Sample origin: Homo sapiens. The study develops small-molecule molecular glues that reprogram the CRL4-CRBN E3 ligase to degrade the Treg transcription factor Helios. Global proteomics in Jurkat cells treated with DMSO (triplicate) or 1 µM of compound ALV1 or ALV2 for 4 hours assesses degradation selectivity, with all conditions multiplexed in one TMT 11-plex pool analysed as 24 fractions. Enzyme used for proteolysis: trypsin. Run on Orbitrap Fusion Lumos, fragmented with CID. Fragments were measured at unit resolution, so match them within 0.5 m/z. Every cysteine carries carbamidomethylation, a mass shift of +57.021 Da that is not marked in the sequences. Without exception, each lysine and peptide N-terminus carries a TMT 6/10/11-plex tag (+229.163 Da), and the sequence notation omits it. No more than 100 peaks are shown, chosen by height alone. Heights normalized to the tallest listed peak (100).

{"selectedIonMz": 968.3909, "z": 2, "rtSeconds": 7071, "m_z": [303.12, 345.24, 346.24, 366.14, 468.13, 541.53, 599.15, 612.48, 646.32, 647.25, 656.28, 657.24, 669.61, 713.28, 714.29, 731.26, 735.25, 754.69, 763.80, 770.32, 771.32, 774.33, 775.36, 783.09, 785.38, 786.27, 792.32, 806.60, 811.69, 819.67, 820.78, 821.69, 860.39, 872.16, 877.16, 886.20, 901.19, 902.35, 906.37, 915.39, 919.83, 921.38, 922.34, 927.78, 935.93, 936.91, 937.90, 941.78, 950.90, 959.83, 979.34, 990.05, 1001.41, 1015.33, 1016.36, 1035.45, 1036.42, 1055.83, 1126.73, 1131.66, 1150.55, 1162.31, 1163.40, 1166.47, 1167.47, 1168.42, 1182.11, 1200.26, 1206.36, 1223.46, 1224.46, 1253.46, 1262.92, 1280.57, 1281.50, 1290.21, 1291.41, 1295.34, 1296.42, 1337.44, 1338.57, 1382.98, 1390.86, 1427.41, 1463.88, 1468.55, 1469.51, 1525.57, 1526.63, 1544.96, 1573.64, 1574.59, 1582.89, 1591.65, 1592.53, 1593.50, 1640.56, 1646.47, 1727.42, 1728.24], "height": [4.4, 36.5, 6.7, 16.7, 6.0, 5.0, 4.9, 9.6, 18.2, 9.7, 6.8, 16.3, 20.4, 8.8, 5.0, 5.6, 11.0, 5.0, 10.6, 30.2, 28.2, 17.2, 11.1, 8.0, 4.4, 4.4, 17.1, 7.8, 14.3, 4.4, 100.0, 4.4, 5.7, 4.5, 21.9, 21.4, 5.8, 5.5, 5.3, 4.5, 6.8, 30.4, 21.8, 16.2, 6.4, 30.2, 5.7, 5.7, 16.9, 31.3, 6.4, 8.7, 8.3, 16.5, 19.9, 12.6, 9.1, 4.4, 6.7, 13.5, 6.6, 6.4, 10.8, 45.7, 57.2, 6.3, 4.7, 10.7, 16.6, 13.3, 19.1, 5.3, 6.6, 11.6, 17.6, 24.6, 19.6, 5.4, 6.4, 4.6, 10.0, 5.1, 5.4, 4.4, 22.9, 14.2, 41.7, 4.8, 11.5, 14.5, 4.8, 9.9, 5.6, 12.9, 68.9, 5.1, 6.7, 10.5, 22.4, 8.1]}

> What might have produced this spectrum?
1. DPGM(+15.99)GAM(+15.99)GGMGGGMGGGMF [99%]

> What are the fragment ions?
- 345.24: b_1
- 468.13: y_5
- 599.15: y_6
- 646.32: b_4
- 647.25: b_4 13C
- 656.28: y_7
- 713.28: y_8
- 714.29: y_8 13C
- 770.32: y_9
- 774.33: b_6
- 775.36: b_6 13C
- 901.19: y_10
- 921.38: b_7
- 922.34: b_7 13C
- 959.83: parent-H2O++
- 1015.33: y_12
- 1035.45: b_9
- 1036.42: b_9 13C
- 1162.31: y_13
- 1166.47: b_10
- 1223.46: b_11
- 1280.57: b_12
- 1337.44: b_13
- 1468.55: b_14
- 1525.57: b_15
- 1573.64: y_18-H2O
- 1591.65: y_18

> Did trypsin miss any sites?
None.

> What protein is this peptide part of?
60 kDa heat shock protein, mitochondrial (HSPD1, P10809), residues 555 to 573.

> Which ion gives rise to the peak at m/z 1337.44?
The peak at m/z 1337.44 comes from b_13, that is, the first 13 residues (DPGMGAMGGMGGG), charge 1+.

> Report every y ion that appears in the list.
y5, y6, y7, y8, y9, y10, y12, y13 and y18.